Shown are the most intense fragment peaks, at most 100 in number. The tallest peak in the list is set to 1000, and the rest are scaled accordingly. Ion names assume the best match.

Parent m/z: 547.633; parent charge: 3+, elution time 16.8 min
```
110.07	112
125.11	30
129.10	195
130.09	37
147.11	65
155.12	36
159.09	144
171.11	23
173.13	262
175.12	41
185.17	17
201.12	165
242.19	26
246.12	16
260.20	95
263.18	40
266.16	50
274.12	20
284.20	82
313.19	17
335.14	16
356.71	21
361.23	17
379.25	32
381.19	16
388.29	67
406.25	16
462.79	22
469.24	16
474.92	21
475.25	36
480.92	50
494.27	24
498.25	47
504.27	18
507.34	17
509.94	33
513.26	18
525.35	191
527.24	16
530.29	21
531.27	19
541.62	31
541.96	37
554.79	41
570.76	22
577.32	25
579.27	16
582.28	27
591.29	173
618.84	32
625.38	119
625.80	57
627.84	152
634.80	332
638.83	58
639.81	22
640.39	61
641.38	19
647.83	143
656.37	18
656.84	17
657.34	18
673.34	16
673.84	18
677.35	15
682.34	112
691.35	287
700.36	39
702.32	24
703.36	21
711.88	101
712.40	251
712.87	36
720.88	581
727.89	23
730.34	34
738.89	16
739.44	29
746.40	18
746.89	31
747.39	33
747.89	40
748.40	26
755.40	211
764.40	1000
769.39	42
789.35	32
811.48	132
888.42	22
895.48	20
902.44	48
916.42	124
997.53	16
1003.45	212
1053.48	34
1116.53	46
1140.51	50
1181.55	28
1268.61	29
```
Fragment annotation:
110.07 immonium H
129.10 y1-H2O
130.09 y1-NH3
147.11 y1
159.09 immonium W
173.13 a2
201.12 b2
242.19 y2-H2O
246.12 internal SW-CO
260.20 y2
263.18 y4++
266.16 internal HK
274.12 internal SW
379.25 internal HKL
381.19 internal DHK
388.29 y3
480.92 y11+++
507.34 y4-H2O
525.35 y4
531.27 internal SWTR
541.62 precursor-H2O+++
541.96 precursor-H2O+++ M+1
577.32 y9++
618.84 y10-H2O++
627.84 y10++
682.34 b11-H2O++
691.35 b11++
711.88 y11-H2O++
720.88 y11++
738.89 b12-H2O++
739.44 y6
747.89 b12++
764.40 y12++
902.44 b7
997.53 y8
1116.53 b9
Proposed peptide: LSWTREEVDHKLK
P(correct): 99%
PTMs: none; Molecular formula: C73H117N21O22; Explained intensity: 56%; Bonds covered: 10 of 12; From protein: Glutamate dehydrogenase (Amuc_2051, B2UP90); Protein positions: 391-403; Species: Akkermansia muciniphila; Measured neutral mass: 1639.877 Da

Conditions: Sample: Akkermansia muciniphila ATCC BAA-835. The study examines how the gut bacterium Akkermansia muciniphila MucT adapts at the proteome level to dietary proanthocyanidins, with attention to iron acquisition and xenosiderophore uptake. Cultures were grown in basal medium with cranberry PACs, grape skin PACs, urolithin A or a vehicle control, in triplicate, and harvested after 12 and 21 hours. Sample details: strain: MucT (ATCC BAA-835); material: cells; medium: basal medium; treatment: vehicle control; time: 12 h. The protein sample was treated with trypsin for digestion. Mass spectrometer Orbitrap Exploris 480, fragmentation HCD.